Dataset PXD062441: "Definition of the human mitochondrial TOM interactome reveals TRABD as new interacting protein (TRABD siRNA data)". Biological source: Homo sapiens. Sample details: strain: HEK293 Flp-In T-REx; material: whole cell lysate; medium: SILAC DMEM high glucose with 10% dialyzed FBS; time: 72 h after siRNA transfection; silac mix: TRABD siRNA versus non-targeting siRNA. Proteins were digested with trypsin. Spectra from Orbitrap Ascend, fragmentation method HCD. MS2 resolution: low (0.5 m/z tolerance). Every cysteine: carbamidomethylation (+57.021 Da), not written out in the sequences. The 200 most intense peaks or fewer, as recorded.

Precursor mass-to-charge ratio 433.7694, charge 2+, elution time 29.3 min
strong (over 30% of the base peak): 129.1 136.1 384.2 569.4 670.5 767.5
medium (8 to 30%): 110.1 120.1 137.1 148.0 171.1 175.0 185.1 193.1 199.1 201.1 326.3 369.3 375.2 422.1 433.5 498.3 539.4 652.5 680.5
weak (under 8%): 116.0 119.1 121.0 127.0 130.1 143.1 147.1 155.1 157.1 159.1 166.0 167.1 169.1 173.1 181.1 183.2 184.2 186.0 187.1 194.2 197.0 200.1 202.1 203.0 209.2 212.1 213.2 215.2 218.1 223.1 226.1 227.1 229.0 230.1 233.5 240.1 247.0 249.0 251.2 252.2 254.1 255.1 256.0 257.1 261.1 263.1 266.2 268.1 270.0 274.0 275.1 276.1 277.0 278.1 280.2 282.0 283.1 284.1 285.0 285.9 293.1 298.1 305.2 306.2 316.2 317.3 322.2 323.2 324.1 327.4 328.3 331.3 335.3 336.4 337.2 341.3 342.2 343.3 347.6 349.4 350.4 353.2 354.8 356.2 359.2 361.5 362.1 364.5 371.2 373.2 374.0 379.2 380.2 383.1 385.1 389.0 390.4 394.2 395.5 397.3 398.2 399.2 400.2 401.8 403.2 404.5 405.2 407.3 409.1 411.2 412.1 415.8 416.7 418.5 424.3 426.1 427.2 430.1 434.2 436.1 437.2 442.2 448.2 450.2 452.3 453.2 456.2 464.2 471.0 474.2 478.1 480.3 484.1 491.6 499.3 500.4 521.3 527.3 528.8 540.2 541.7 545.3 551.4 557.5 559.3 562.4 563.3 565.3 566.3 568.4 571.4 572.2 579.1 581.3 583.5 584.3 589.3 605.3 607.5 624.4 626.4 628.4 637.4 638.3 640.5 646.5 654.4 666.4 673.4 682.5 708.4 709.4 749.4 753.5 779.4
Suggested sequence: VPTATLVR(+10.01) [0.99]
Molecular formula: C32[13C]6H69N7[15N]4O11 | Calculated mass: 865.5261 Da | Precursor mass error: -2.1 ppm | Bonds covered: 6 of 7 | From protein: Prostaglandin F2 receptor negative regulator (PTGFRN, Q9P2B2) | Measured neutral mass: 865.524 Da | Order taken from the database: L6-V7
Ion assignments:
670.5 y6
569.4 y5
384.2 y7^2+
767.5 y7
498.3 y4
185.1 y1
652.5 y6-H2O
369.3 b4
397.3 y3
682.5 b7
499.3 y4 isotope
280.2 b3-H2O